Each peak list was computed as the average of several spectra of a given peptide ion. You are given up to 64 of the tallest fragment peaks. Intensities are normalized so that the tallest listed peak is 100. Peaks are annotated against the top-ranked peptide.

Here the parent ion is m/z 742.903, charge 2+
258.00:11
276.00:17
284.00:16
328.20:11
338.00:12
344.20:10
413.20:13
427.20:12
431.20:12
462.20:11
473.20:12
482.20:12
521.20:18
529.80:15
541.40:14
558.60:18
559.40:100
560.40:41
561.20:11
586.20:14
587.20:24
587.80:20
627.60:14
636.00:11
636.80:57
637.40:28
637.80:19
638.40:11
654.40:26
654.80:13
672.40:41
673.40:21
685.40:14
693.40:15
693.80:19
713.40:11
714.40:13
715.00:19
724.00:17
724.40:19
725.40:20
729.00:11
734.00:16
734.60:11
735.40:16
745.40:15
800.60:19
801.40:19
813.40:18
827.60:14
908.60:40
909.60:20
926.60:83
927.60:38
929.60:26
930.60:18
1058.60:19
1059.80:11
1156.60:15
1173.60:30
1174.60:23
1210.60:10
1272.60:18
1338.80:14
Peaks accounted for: 427.20 (b4); 462.20 (y3); 529.80 (y8²⁺); 559.40 (y4); 560.40 (y4 13C); 636.80 (y10²⁺); 654.40 (y5-H2O); 672.40 (y5); 673.40 (y5 13C); 685.40 (b6); 693.40 (y11²⁺); 734.00 (p-H2O²⁺); 800.60 (y6); 813.40 (b7); 908.60 (b8-H2O); 926.60 (b8); 927.60 (b8 13C); 929.60 (y7); 930.60 (y7 13C); 1058.60 (y8); 1156.60 (y9-NH3); 1173.60 (y9); 1174.60 (y9 13C); 1272.60 (y10); 1338.80 (b11)
Top hit: VLVDEEKLPWEK
Est. probability: 99%
Bonds covered: 10 of 11
Order not fixed by the main ion series: W10-E11

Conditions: Sample origin: Danio rerio. Method used for fragmentation: CID. Fragment tolerance: 0.5 m/z.